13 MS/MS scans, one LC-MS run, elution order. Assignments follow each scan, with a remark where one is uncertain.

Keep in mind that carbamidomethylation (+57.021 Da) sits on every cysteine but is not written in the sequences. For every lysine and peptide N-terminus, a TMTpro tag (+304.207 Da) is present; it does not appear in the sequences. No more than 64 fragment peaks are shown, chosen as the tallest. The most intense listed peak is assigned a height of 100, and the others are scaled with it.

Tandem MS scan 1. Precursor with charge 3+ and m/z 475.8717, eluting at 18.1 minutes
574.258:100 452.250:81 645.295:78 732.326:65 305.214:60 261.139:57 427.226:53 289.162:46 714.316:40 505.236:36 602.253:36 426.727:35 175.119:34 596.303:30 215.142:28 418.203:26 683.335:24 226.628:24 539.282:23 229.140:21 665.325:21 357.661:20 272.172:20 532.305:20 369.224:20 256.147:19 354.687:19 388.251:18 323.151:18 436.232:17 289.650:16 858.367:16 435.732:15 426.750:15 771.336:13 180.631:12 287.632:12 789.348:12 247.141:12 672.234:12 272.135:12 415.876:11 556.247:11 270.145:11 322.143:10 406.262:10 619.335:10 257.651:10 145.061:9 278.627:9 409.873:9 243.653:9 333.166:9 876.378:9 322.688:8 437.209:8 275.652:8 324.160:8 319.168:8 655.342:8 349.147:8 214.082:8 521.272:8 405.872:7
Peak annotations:
int SG: 145.061
y1+: 175.119
y2-NH3+: 272.135
y5-H3PO4++: 287.632
y2+: 289.162
whole tag: 305.214
y6-H3PO4++: 323.151
y3+: 418.203
b1+: 452.250
y4+: 505.236
b2-H2O+: 521.272
b3-CH4SO+: 532.305
b2+: 539.282
y5-H3PO4+: 574.258
b3+: 596.303
b4-CH4SO+: 619.335
y6-H3PO4+: 645.295
a4+: 655.342
b4-H2O+: 665.325
y5+: 672.234
b4+: 683.335
y7-H3PO4+: 732.326
y8-H3PO4+: 789.348
y9-H3PO4+: 876.378
Ranked matches:
1. M(ox)SGSAS(ph)SENR (good, 95%)
Calculated mass: 1424.5928 Da
Error: +0.4 ppm
Explained intensity: 52%
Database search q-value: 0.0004

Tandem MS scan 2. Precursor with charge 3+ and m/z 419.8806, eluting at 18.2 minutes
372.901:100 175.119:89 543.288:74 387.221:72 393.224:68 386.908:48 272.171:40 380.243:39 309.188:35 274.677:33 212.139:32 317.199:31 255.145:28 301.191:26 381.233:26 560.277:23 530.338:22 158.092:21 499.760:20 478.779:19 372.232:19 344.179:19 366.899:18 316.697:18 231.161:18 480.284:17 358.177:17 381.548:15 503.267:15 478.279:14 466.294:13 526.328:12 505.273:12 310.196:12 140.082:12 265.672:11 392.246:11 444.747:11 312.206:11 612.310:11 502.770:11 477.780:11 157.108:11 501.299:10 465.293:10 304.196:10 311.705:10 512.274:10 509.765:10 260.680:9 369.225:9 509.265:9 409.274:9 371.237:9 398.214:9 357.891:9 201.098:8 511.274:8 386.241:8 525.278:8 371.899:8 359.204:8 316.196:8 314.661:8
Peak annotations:
y1-H2O+: 157.108
y1-NH3+: 158.092
y1+: 175.119
y2-NH3+: 255.145
b2-H2O++: 265.672
y2+: 272.171
b2++: 274.677
b3-H3PO4++: 309.188
b3++: 358.177
y3+: 359.204
precursor-H3PO4+++: 387.221
b1+: 392.246
b6-H3PO4++: 444.747
y5-H2O+: 525.278
b2-H2O+: 530.338
y5+: 543.288
y6-H3PO4+: 612.310
Ranked matches:
1. SRS(ph)PSSPR (firm, 98%)
Calculated mass: 1256.6199 Da
Error: +0.1 ppm
Explained intensity: 37%
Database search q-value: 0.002

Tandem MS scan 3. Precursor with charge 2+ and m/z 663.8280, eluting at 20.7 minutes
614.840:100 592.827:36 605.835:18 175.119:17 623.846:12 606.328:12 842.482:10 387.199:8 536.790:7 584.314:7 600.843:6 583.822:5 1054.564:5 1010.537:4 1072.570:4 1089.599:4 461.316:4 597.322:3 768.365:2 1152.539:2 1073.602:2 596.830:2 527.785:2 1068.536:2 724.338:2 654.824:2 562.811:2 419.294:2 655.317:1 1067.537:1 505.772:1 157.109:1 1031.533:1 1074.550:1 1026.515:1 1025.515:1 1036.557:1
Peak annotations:
y1-H2O+: 157.109
y1+: 175.119
y3+: 387.199
b1+: 461.316
b7-H3PO4++: 527.785
precursor-H3PO4++: 614.840
precursor-H2O++: 654.824
precursor-NH3++: 655.317
y7-H3PO4+: 768.365
b5-H3PO4+: 842.482
b7-H3PO4+: 1054.564
b7+: 1152.539
Ranked matches:
1. RPNTS(ph)PDR (fair, 80%)
2. RPNT(ph)SPDR (speculative, 10%)

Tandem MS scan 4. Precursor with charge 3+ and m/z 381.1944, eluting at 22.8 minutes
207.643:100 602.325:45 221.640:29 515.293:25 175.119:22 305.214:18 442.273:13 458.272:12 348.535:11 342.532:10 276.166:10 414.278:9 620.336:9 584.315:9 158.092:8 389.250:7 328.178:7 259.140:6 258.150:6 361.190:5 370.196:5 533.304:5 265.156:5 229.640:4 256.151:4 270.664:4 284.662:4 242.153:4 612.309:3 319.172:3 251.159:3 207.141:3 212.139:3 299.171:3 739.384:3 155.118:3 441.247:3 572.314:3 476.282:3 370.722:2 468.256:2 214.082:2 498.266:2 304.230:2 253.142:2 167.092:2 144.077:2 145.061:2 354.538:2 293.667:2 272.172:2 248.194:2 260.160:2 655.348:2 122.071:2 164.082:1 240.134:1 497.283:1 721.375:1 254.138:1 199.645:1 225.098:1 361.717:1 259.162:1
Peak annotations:
int GS: 145.061
y1-NH3+: 158.092
y1+: 175.119
b1++: 221.640
y4-H2O++: 229.640
b2-H3PO4++: 256.151
y5-H2O++: 258.150
y2-NH3+: 259.140
y2+: 276.166
b3-H3PO4++: 284.662
whole tag: 305.214
b4-H3PO4++: 328.178
precursor-H3PO4+++: 348.535
y3+: 389.250
a1+: 414.278
b1+: 442.273
y4-H2O+: 458.272
y4+: 476.282
y5-H2O+: 515.293
y5+: 533.304
y6-H3PO4+: 602.325
b4-H3PO4+: 655.348
Ranked matches:
1. HS(ph)GSLTR (fair, 65%)
2. HSGS(ph)LTR (speculative, 30%)

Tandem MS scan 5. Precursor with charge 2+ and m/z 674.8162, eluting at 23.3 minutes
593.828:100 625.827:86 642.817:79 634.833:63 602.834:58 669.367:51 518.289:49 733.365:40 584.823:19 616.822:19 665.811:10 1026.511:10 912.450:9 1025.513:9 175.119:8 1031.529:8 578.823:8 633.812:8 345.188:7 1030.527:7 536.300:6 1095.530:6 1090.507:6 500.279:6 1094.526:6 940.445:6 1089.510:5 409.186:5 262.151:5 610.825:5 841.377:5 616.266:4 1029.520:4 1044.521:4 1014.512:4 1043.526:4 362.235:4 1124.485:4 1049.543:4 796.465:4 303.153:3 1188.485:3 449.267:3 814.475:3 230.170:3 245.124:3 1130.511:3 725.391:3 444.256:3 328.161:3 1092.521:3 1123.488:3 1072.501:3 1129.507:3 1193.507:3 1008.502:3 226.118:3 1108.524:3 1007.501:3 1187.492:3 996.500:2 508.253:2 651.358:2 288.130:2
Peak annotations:
y1+: 175.119
y2-NH3+: 245.124
y2+: 262.151
y3-CH4SO+: 345.188
b1+: 362.235
y3+: 409.186
y4-CH4SO+: 444.256
b2+: 449.267
y4+: 508.253
b3-H3PO4+: 518.289
b3+: 616.266
precursor-H3PO4++: 625.827
precursor-CH4SO++: 642.817
precursor-H2O++: 665.811
y6-CH4SO+: 669.367
y6+: 733.365
b5+: 841.377
a6+: 912.450
b6+: 940.445
Ranked matches:
1. GSS(ph)PQVM(ox)SR (firm, 99%)
Calculated mass: 1347.6179 Da
Error: -0.0 ppm
Explained intensity: 47%
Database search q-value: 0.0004

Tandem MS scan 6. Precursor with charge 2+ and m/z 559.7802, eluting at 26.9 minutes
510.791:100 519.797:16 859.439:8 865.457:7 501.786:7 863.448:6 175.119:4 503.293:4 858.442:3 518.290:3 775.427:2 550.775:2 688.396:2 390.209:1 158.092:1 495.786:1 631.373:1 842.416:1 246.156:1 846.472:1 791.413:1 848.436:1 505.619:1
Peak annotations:
y1-NH3+: 158.092
y1+: 175.119
y2+: 246.156
y4+: 390.209
y5+: 503.293
precursor-H3PO4++: 510.791
b3-H3PO4+: 518.290
precursor-H2O++: 550.775
b4-H3PO4+: 631.373
b5-H3PO4+: 688.396
b6-H3PO4+: 775.427
b7-H3PO4+: 846.472
Ranked matches:
1. S(ph)GSLGSAR (tentative, 60%)
2. SGS(ph)LGSAR (speculative, 35%)

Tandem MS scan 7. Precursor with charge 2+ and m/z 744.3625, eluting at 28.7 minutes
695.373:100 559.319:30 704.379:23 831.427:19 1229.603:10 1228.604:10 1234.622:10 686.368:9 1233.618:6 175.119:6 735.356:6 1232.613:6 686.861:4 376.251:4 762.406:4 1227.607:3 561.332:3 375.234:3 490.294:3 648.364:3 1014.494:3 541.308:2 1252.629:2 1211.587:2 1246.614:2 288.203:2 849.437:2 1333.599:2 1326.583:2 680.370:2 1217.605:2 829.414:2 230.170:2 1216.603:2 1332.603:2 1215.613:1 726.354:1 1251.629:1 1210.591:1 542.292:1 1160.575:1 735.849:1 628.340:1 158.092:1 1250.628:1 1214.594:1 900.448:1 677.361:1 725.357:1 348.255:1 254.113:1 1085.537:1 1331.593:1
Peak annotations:
y1-NH3+: 158.092
y1+: 175.119
y2+: 288.203
a1+: 348.255
y3+: 375.234
b1+: 376.251
b2+: 490.294
y5-H2O+: 541.308
y5-NH3+: 542.292
y5+: 559.319
b3+: 561.332
y6-H3PO4+: 628.340
b4+: 648.364
precursor-H3PO4++: 695.373
precursor-H2O++: 735.356
precursor-NH3++: 735.849
b5+: 762.406
y8-H3PO4+: 829.414
b6-H3PO4+: 831.427
y9-H3PO4+: 900.448
y10-H3PO4+: 1014.494
Ranked matches:
1. ANASNS(ph)PSSLR (firm, 98%)
Calculated mass: 1486.7102 Da
Error: +0.2 ppm
Explained intensity: 63%
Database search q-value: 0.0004

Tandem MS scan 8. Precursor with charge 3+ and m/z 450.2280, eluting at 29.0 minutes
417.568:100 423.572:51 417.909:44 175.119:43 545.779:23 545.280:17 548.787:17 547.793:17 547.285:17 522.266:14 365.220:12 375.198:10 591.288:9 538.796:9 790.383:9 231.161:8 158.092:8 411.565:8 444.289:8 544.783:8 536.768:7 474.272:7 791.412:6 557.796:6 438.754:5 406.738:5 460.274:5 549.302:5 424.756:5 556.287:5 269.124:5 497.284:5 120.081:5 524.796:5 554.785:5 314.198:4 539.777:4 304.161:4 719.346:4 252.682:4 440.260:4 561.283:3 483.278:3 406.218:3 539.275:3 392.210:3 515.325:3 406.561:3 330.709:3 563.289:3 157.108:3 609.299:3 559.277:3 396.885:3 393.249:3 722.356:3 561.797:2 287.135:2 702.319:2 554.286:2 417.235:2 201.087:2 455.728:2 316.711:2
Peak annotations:
immonium F: 120.081
y1-H2O+: 157.108
y1-NH3+: 158.092
y1+: 175.119
int AE: 201.087
b1++: 231.161
y2-NH3+: 287.135
y2+: 304.161
b3++: 330.709
b4-H3PO4++: 365.220
y3+: 375.198
precursor-H3PO4+++: 417.568
b5-H3PO4++: 438.754
b6-H3PO4++: 474.272
b2-NH3+: 515.325
y4+: 522.266
b7-H3PO4++: 538.796
y5-H3PO4+: 591.288
y6-H3PO4+: 719.346
y7-H3PO4+: 790.383
Ranked matches:
1. RAQS(ph)FAER (firm, 99%)
Calculated mass: 1347.6621 Da
Error: +0.0 ppm
Explained intensity: 44%
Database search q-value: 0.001

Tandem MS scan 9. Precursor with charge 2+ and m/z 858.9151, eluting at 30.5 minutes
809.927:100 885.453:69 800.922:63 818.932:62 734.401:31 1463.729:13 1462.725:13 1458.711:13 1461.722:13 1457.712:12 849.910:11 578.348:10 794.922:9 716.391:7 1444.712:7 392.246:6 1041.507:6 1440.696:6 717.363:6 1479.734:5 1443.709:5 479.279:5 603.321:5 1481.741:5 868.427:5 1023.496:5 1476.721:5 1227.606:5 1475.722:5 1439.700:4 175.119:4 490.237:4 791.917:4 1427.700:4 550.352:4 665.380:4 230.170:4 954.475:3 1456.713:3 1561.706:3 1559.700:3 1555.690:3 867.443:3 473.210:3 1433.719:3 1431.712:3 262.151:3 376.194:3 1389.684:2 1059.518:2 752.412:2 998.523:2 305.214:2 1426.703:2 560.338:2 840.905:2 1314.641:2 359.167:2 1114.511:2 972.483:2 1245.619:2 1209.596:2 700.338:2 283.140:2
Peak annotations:
y1+: 175.119
y2+: 262.151
int PAN: 283.140
whole tag: 305.214
y3-NH3+: 359.167
y3+: 376.194
b1+: 392.246
y4-NH3+: 473.210
b2+: 479.279
y4+: 490.237
a3+: 550.352
b3-H2O+: 560.338
b3+: 578.348
y5+: 603.321
b4+: 665.380
y6-NH3+: 700.338
y6+: 717.363
b5-H3PO4+: 734.401
precursor-H3PO4++: 809.927
precursor-H2O++: 849.910
y8-H2O+: 867.443
y8-NH3+: 868.427
y8+: 885.453
y9-H3PO4+: 954.475
y10-H3PO4+: 1041.507
b8+: 1114.511
Ranked matches:
1. SSVSS(ph)PANINNSR (good, 95%)
Calculated mass: 1715.8164 Da
Error: -0.5 ppm
Explained intensity: 49%

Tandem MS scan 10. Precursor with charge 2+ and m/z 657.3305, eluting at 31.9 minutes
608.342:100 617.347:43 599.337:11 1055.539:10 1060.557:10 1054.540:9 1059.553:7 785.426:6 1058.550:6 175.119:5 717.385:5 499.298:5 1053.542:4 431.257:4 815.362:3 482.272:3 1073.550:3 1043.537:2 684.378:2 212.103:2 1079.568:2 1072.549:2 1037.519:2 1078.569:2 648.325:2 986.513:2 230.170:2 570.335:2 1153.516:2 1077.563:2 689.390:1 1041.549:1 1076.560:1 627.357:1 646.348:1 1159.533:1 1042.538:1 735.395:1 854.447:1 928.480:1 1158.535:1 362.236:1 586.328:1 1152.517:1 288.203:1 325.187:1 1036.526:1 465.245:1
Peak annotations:
y1+: 175.119
int PN: 212.103
y2+: 288.203
int PNL: 325.187
b1+: 362.236
b2-H3PO4+: 431.257
y4-NH3+: 482.272
y4+: 499.298
y5+: 570.335
precursor-H3PO4++: 608.342
y6+: 627.357
b5-H3PO4+: 646.348
precursor-H2O++: 648.325
y7+: 684.378
b6-H3PO4+: 717.385
y8+: 785.426
b6+: 815.362
y9-H3PO4+: 854.447
b8-H3PO4+: 928.480
Ranked matches:
1. GS(ph)TGGAPNLR (firm, 99%)
Calculated mass: 1312.6461 Da
Error: +0.2 ppm
Explained intensity: 52%
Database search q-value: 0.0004

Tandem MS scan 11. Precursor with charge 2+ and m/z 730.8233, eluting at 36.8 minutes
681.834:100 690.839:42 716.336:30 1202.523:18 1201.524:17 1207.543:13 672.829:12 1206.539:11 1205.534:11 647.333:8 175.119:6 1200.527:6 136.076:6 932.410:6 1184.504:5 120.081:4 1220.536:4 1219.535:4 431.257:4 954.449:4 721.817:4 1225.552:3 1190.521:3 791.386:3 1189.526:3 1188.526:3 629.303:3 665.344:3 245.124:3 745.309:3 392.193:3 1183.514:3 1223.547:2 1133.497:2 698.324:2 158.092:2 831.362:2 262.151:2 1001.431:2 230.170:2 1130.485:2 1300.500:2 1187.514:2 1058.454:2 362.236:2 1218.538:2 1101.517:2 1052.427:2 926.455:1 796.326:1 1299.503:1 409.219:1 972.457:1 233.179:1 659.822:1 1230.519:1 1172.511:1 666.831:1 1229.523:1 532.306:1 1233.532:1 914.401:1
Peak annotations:
immonium F: 120.081
immonium Y: 136.076
y1-NH3+: 158.092
y1+: 175.119
y2-NH3+: 245.124
y2+: 262.151
b1+: 362.236
y3-NH3+: 392.193
y3+: 409.219
b2-H3PO4+: 431.257
b3-H3PO4+: 532.306
y5+: 629.303
b4-H3PO4+: 647.333
precursor-H3PO4++: 681.834
y6-H2O+: 698.324
y6+: 716.336
precursor-H2O++: 721.817
b4+: 745.309
b6-H3PO4+: 791.386
y7+: 831.362
y8-H2O+: 914.401
y8+: 932.410
b7-H3PO4+: 954.449
y9-H3PO4+: 1001.431
b7+: 1052.427
b8-H3PO4+: 1101.517
Ranked matches:
1. GS(ph)TDSGYFSR (firm, 98%)
Calculated mass: 1459.6305 Da
Error: +1.0 ppm
Explained intensity: 52%
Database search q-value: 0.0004

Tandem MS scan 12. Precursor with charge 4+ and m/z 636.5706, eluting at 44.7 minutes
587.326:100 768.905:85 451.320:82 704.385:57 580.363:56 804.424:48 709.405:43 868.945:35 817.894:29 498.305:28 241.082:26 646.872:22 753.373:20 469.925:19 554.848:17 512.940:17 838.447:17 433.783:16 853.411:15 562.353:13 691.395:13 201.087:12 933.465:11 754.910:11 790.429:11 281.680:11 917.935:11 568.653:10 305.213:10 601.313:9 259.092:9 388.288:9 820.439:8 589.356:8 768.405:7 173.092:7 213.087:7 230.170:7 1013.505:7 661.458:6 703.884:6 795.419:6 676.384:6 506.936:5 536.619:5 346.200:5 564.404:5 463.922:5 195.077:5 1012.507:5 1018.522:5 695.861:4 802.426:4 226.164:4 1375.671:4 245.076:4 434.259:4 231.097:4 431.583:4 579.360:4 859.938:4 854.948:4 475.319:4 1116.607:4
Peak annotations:
int EA-CO: 173.092
int EA: 201.087
y1++: 226.164
int EE-CO: 231.097
int EE-H2O: 241.082
int DE: 245.076
int EE: 259.092
y2-H2O++: 281.680
whole tag: 305.213
y3-H2O++: 346.200
b2++: 433.783
b1+: 434.259
y1+: 451.320
b3++: 498.305
b4++: 554.848
y2-H2O+: 562.353
y2+: 580.363
b5-H3PO4++: 589.356
b6-H3PO4++: 646.872
y3-H2O+: 691.395
b6++: 695.861
b7-H3PO4++: 704.385
y3+: 709.405
b7++: 753.373
b8-H3PO4++: 768.905
b9-H3PO4++: 804.424
b8++: 817.894
y4-H2O+: 820.439
y4+: 838.447
b9++: 853.411
b10-H3PO4++: 868.945
b10++: 917.935
b11-H3PO4++: 933.465
Ranked matches:
1. EKEIS(ph)DDEAEEEK (firm, 99%)
Calculated mass: 2542.2509 Da
Error: +0.9 ppm
Explained intensity: 71%
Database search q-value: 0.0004

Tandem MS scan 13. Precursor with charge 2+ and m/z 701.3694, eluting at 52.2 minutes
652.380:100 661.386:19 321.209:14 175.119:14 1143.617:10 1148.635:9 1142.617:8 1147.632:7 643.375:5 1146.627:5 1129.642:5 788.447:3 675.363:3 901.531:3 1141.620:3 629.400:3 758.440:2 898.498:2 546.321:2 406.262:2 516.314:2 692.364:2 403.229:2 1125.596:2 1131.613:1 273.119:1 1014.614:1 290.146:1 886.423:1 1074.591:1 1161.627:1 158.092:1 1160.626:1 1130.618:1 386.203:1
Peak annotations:
y1-NH3+: 158.092
y1+: 175.119
y2-NH3+: 273.119
y2+: 290.146
y3-NH3+: 386.203
y3+: 403.229
b1+: 406.262
y4+: 516.314
b3-H3PO4+: 546.321
y5+: 629.400
precursor-H3PO4++: 652.380
b4-H3PO4+: 675.363
precursor-H2O++: 692.364
y6+: 758.440
b5-H3PO4+: 788.447
b5+: 886.423
y8-H3PO4+: 898.498
b6-H3PO4+: 901.531
b7-H3PO4+: 1014.614
b8-H3PO4+: 1129.642
Ranked matches:
1. TAS(ph)ELLLDR (firm, 98%)
Calculated mass: 1400.7237 Da
Error: +0.4 ppm
Explained intensity: 63%

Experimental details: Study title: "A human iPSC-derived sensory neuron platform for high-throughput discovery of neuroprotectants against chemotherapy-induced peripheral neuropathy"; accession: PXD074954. The biological material was derived from Homo sapiens. The digest was prepared with trypsin. Spectra were acquired by HCD fragmentation; the instrument was Orbitrap Ascend.